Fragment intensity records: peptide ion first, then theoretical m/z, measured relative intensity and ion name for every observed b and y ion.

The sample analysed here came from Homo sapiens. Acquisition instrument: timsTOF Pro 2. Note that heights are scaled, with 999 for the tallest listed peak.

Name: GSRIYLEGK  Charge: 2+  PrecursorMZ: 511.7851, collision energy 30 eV
301.162	330	b3
333.177	199	y3
414.246	407	b4
446.261	128	y4
577.309	600	b5
609.324	248	y5
690.393	999	b6
722.408	211	y6
819.436	851	b7
876.457	655	b8
878.509	208	y7

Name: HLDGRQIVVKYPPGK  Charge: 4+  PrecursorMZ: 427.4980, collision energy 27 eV
251.150	319	b2
301.187	457	y3
345.203	557	y6 2+
354.183	604	b6 2+
366.177	309	b3
398.240	999	y4
410.725	500	b7 2+
423.199	228	b4
460.259	623	b8 2+
561.303	595	y5
579.300	433	b5
655.372	452	b11 2+
689.398	209	y6
707.358	385	b6
785.459	333	y14 2+
820.442	404	b7
919.511	338	b8
1018.579	271	b9
1146.674	176	b10

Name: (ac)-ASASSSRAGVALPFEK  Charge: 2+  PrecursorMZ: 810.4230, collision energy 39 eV
520.277	658	y4
633.361	291	y5
704.398	599	y6
817.380	616	b9
860.488	441	y8
916.448	258	b10
931.525	458	y9
987.485	874	b11
1100.569	999	b12
1174.658	350	y11
1261.690	291	y12

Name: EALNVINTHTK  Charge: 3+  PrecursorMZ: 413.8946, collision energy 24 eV
300.659	636	y5 2+
385.219	449	y3
406.735	342	y7 2+
428.214	347	b4
463.756	396	y8 2+
486.267	371	y4
600.310	999	y5
713.394	530	y6
812.462	184	y7
926.505	424	y8

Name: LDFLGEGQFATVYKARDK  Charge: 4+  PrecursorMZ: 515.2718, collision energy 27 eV
376.187	389	b3
490.780	576	y8 2+
526.298	550	y9 2+
599.833	999	y10 2+
617.373	660	y5
780.436	339	y6

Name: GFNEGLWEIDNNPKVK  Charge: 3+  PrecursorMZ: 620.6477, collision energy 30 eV
319.140	492	b3
407.725	466	y7 2+
448.183	462	b4
464.267	466	y8 2+
471.329	381	y4
528.788	266	y9 2+
618.288	111	b6
621.828	551	y10 2+
678.370	444	y11 2+
699.415	174	y6
706.880	999	y12 2+
771.402	411	y13 2+
804.367	174	b7
814.442	551	y7
828.423	799	y14 2+
927.526	289	y8
933.410	255	b8
1056.568	437	y9
1242.648	74	y10
1355.732	252	y11
1412.753	96	y12

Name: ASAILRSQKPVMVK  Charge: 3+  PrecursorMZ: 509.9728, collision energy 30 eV
377.222	690	y3
476.290	361	y4
526.814	295	b10 2+
573.343	476	y5
593.360	856	y10 2+
641.869	400	b12 2+
649.902	999	y11 2+
685.421	695	y12 2+
691.403	247	b13 2+
699.415	357	b7
701.438	495	y6
728.937	509	y13 2+
916.528	43	y8
955.568	357	b9